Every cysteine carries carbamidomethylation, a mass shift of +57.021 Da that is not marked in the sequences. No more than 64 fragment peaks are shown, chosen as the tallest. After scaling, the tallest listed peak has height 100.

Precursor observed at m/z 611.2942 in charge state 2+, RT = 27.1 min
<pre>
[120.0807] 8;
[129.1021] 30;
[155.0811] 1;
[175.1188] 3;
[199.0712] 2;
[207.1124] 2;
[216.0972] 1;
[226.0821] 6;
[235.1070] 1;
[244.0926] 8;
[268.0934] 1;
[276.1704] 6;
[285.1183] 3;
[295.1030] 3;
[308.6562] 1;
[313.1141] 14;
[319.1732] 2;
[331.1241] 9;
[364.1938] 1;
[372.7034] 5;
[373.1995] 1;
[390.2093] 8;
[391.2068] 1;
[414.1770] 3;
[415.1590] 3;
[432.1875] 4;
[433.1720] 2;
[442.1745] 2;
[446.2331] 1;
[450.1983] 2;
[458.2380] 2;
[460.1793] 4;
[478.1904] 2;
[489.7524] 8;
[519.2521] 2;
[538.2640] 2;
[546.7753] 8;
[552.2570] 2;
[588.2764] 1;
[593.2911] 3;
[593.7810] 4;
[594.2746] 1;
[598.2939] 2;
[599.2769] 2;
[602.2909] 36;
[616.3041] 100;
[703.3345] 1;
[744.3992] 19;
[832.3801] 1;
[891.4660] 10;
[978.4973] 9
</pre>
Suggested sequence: ENSFKPEAGSR
Confidence: 0.99
Mods: none
Share of listed intensity explained: 80%
Backbone bonds with an ion: 9 of 10
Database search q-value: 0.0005
Precursor neutral mass: 1220.574 Da
Cleavage: one end was not made by the enzyme
Stretches of unproven order: G9-S10
Interpreted peaks:
<pre>
[120.0807] 8 (imm. F);
[129.1021] 30 (unassigned);
[155.0811] 1 (unassigned);
[175.1188] 3 (y1);
[199.0712] 2 (unassigned);
[207.1124] 2 (int. SF-CO);
[216.0972] 1 (a2);
[226.0821] 6 (b2-H2O);
[235.1070] 1 (int. SF);
[244.0926] 8 (b2);
[268.0934] 1 (unassigned);
[276.1704] 6 (int. FK);
[285.1183] 3 (unassigned);
[295.1030] 3 (unassigned);
[308.6562] 1 (y6²⁺);
[313.1141] 14 (b3-H2O);
[319.1732] 2 (y3);
[331.1241] 9 (b3);
[364.1938] 1 (y7-NH3²⁺);
[372.7034] 5 (y7²⁺);
[373.1995] 1 (unassigned);
[390.2093] 8 (y4);
[391.2068] 1 (unassigned);
[414.1770] 3 (unassigned);
[415.1590] 3 (unassigned);
[432.1875] 4 (unassigned);
[433.1720] 2 (unassigned);
[442.1745] 2 (unassigned);
[446.2331] 1 (y8²⁺);
[450.1983] 2 (a4);
[458.2380] 2 (unassigned);
[460.1793] 4 (b4-H2O);
[478.1904] 2 (b4);
[489.7524] 8 (y9²⁺);
[519.2521] 2 (y5);
[538.2640] 2 (y10-NH3²⁺);
[546.7753] 8 (y10²⁺);
[552.2570] 2 (unassigned);
[588.2764] 1 (b5-H2O);
[593.2911] 3 (unassigned);
[593.7810] 4 (unassigned);
[594.2746] 1 (unassigned);
[598.2939] 2 (y6-H2O);
[599.2769] 2 (y6-NH3);
[602.2909] 36 (precursor-H2O²⁺);
[616.3041] 100 (y6);
[703.3345] 1 (b6);
[744.3992] 19 (y7);
[832.3801] 1 (b7);
[891.4660] 10 (y8);
[978.4973] 9 (y9)
</pre>

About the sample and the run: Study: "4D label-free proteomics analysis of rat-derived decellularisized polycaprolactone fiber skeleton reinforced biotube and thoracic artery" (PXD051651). organism=Rattus norvegicus. Sample details: material: decellularized polycaprolactone fiber reinforced biotube. Cleavage enzyme: trypsin. MS instrument: Orbitrap Fusion | fragmentation: HCD.